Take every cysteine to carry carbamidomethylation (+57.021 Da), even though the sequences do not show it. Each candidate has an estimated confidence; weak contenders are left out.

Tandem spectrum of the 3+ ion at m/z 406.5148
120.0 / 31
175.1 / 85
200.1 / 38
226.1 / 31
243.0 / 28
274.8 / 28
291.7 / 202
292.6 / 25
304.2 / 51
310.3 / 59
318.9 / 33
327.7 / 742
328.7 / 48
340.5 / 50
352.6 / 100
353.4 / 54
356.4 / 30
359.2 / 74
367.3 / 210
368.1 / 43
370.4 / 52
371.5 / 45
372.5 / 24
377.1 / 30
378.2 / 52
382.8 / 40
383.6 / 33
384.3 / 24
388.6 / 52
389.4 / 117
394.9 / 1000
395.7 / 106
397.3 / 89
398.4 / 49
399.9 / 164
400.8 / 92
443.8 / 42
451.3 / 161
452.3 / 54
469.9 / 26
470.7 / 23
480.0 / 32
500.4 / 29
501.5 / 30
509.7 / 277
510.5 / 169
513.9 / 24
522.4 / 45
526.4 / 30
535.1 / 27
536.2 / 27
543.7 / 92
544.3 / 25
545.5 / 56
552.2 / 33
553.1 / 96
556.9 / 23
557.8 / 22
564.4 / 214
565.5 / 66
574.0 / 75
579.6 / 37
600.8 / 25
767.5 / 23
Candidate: AQGMLDLFER + a calcium ion in place of two protons (+37.947 Da) (site open) (confidence 0.90)
Protein: Mitochondrial SSU ribosomal protein (Tb11.02.0130, Q386Q7) | Protein positions: 177-186 | Precursor neutral mass: 1216.523 Da
Peak annotations: y1 175.1, y2 304.2, y3 451.3, y4 564.4, y5^2 359.2, y8^2 509.7, b2 200.1, b6^2 327.7, b7 767.5, y3 iso1 452.3, y4 iso1 565.5

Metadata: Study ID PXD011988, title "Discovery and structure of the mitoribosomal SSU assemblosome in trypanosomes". Source species: Trypanosoma brucei brucei TREU927. Reduction (TCEP), alkylation (iodoacetamide), Lys-C and trypsin digestion, Sep-Pak tC18 cleanup; LC-MS/MS on LTQ Orbitrap Elite, 120,000 resolution MS1, ion trap fragmentation. Peptides were produced with trypsin as the protease. Measurements were performed with LTQ Orbitrap Elite as the instrument. MS2 resolution: low (0.5 m/z tolerance).